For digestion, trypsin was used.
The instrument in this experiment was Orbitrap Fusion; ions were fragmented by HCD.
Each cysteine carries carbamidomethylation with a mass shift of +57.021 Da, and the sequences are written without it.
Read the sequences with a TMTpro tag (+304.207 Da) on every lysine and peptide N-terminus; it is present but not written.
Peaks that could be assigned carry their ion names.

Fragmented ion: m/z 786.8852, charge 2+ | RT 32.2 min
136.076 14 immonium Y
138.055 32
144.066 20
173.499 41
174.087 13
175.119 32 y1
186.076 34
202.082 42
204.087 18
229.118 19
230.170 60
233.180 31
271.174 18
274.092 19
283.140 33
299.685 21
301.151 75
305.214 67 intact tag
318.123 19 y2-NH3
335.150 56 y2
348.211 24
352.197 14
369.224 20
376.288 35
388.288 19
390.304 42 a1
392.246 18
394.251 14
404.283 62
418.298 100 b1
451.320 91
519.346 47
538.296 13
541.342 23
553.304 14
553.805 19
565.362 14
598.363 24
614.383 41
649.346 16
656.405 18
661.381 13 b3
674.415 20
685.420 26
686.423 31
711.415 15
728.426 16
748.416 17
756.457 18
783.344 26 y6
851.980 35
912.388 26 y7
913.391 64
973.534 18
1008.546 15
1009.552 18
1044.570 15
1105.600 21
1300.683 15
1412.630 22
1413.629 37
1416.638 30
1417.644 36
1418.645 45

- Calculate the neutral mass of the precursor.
  It is 1571.756 Da, since (m/z − 1.00728) × 2 gives that value.

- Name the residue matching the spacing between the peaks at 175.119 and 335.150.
  It works out to 160.031, which fits cysteine (C) with carbamidomethylation (residue mass 160.031).

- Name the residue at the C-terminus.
  Arginine, i.e. R.

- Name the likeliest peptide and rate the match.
  LQDEGVYECR [high, 98%]